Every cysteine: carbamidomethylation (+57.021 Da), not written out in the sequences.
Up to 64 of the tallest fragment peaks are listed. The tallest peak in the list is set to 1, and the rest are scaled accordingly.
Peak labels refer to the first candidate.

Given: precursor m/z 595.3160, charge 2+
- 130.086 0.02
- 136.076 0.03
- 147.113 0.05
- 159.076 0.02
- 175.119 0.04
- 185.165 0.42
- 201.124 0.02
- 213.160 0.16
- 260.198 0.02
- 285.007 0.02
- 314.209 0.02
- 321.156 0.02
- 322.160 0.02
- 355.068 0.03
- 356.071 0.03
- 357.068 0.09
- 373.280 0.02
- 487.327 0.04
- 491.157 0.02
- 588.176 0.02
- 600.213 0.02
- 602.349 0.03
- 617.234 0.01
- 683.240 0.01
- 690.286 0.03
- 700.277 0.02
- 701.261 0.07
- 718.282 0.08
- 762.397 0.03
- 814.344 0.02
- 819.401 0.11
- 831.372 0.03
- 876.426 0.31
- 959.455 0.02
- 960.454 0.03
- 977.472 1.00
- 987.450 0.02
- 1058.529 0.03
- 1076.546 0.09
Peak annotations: y1+ (147.113), y2+ (260.198), y3+ (373.280), y4+ (487.327), y5+ (602.349), y7+ (819.401), y8+ (876.426), y9+ (977.472), y10+ (1076.546), b2+ (213.160), b3+ (314.209), y1-NH3+ (130.086), y9-H2O+ (959.455), y9-NH3+ (960.454), y10-H2O+ (1058.529), a2+ (185.165), int(TG) (159.076), int(VT) (201.124)
Call: IVTGGCDNLIK (prob. 0.60); or LVTGGCDNLIK (prob. 0.40)
These differ only by I and L, which have the same mass.

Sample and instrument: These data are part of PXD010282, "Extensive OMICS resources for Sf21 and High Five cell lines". Species in the dataset: Spodoptera frugiperda and Trichoplusia ni. Experimental condition: strain: High Five; material: cells; extract: tryptic peptides, high pH reversed-phase prefractionated; method: MaxQuant Andromeda peak list, HCD FTMS. The digest was prepared with trypsin. Processing: isotope clusters collapsed and converted to charge 1; other peaks left as measured.